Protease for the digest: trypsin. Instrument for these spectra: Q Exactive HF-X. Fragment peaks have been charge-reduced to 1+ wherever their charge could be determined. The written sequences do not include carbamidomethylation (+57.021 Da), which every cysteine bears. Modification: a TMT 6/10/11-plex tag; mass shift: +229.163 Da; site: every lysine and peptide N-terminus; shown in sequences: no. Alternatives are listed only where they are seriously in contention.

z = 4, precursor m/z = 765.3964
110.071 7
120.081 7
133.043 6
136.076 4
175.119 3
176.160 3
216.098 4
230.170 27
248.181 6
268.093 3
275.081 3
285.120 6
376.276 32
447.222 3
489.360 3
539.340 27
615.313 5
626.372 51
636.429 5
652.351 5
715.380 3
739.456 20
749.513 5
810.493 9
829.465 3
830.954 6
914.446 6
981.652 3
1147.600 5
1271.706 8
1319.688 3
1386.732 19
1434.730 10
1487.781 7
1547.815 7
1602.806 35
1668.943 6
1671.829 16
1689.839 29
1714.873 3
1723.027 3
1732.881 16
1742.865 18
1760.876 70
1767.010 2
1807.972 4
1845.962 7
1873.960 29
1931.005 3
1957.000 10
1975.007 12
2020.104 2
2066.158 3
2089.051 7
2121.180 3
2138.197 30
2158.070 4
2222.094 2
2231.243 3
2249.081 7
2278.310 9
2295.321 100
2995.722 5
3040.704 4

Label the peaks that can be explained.
376.276 y1 +K
539.340 y2 +Y
626.372 y3 +S
739.456 y4 +L
810.493 y5 +A
652.351 b4
914.446 b6 +FD
1271.706 b7 +K
1386.732 b8 +D
1487.781 b9 +T
1602.806 b10 +D
1689.839 b11 +S
1760.876 b12 +A
1873.960 b13 +I
1975.007 b14 +T
2089.051 b15 +N
2249.081 b16 +C
1671.829 b11-H2O
1742.865 b12-H2O
1957.000 b14-H2O
1732.881 a12
1845.962 a13
216.098 int(TN)
275.081 int(NC)
120.081 Imm-F
133.043 Imm-C(cam)
136.076 Imm-Y
230.170 intact tag

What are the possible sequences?
SFSTFDKDTDSAITNCALSYK
Probability: 99%
Other contenders: none in contention

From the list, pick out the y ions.
y1, y2, y3, y4 and y5.

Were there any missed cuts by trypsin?
1; cleavage was missed after K7.